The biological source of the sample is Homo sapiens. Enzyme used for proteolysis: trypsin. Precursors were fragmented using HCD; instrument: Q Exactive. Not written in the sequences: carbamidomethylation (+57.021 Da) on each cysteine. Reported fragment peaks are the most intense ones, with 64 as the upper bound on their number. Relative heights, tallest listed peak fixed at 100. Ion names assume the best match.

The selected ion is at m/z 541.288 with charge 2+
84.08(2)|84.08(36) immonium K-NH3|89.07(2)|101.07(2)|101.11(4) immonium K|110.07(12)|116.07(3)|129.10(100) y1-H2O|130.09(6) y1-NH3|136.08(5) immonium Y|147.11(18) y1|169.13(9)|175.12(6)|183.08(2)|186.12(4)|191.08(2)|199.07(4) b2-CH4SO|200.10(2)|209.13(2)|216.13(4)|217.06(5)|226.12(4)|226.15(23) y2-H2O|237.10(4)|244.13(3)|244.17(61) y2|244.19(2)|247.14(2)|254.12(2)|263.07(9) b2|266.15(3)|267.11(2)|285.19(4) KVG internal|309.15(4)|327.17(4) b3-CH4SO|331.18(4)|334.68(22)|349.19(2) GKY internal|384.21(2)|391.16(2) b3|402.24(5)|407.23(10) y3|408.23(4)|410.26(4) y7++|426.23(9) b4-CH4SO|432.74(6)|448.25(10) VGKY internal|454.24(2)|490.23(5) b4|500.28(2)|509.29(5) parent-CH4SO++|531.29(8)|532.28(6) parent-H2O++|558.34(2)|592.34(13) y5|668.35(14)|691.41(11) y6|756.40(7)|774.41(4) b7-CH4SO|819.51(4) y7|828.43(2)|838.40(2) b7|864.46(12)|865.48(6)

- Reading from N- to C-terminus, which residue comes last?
  Residue: lysine (K).

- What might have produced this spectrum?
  {"M[Oxidation]DKVGKYPK": "near certain"}
Probable second peptide in the scan: SKPVHELNR/2 at m/z 540.30, with y1 175.12, b2 216.13, y3 402.24, y4 531.29, y5 668.35, y7 864.46